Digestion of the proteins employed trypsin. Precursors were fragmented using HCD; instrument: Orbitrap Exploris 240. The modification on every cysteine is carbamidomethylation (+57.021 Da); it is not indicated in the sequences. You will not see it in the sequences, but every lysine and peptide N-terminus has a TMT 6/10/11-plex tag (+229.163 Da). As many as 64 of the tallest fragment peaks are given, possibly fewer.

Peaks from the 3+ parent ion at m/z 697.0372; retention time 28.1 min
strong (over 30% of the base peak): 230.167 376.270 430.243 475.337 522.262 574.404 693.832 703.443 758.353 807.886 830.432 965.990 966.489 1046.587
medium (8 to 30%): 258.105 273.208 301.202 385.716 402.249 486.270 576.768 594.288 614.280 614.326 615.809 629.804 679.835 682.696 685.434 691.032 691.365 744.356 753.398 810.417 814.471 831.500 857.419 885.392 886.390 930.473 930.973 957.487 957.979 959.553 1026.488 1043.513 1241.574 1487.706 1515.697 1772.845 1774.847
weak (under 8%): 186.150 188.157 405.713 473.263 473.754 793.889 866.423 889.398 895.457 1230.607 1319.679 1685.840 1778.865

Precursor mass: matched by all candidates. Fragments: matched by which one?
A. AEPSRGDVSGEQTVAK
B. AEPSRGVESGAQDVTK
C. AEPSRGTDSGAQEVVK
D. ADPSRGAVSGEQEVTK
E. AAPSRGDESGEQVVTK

C
Count the b and y ions that match: 8 for A, 8 for B, 22 for C, 3 for D and 3 for E.

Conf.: high
Assigned peaks:
y1 376.270
y2 475.337
y3 574.404
y4 703.443
y5 831.500
y7 959.553
y8 1046.587
y11 1319.679
y14 2+ 830.432
b1 301.202
b2 430.243
b4 614.326
b5 2+ 385.716
b8 1043.513
b8 2+ 522.262
b10 2+ 594.288
b11 2+ 629.804
b12 2+ 693.832
b13 1515.697
b13 2+ 758.353
b14 2+ 807.886
b15 2+ 857.419
y4-H2O 685.434
y5-NH3 814.471
b5-NH3 753.398
b6-NH3 810.417
b6-NH3 2+ 405.713
b8-NH3 1026.488
b11-NH3 1241.574
a1 273.208
a2 402.249
a13 1487.706
parent-H2O 3+ 691.032
parent-NH3 3+ 691.365
internal QE 258.105
internal PSRGTD 614.280
whole tag 230.167